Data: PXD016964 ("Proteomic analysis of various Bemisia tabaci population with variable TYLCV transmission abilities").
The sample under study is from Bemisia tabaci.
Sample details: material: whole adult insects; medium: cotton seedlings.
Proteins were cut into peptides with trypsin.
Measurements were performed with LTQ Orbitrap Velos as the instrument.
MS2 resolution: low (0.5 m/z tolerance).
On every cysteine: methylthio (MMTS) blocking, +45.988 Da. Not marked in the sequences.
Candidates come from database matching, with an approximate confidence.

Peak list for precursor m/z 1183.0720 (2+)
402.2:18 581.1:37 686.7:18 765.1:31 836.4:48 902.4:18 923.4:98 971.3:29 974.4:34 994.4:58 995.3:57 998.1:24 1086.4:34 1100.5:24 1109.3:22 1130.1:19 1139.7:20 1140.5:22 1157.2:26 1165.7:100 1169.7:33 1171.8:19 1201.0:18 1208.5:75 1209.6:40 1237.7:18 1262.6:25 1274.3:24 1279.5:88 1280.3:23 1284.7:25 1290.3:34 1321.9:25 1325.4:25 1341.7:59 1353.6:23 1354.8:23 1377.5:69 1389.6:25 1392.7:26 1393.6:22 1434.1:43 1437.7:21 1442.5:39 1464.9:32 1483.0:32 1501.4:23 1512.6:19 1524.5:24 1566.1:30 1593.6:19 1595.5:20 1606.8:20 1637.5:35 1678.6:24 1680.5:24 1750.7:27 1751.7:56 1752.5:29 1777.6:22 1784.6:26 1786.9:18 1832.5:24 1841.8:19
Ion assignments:
581.1,y5
765.1,y7 +AL
836.4,y8 +A
923.4,y9 +S
994.4,y10 +A
1208.5,y12 +TL
1279.5,y13 +A
1392.7,y14 +L
1750.7,y18
902.4,b9
1086.4,b11 +AL
1442.5,b15
1841.8,b20
1353.6,b14-18
1209.6,y12 iso1
1280.3,y13 iso1
1354.8,b14-18 iso1
1393.6,y14 iso1
First choice: LDDTGIATDALATLASAALGCEAR
Certainty: confident
Modifications: only the fixed ones | Formula: C97H165N27O37S2 | Monoisotopic mass: 2364.1301 Da | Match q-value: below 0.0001 | Source protein: Fibronectin type-III domain-containing protein (BEMITA_LOCUS4345, A0A9P0A811) | Location: 358-381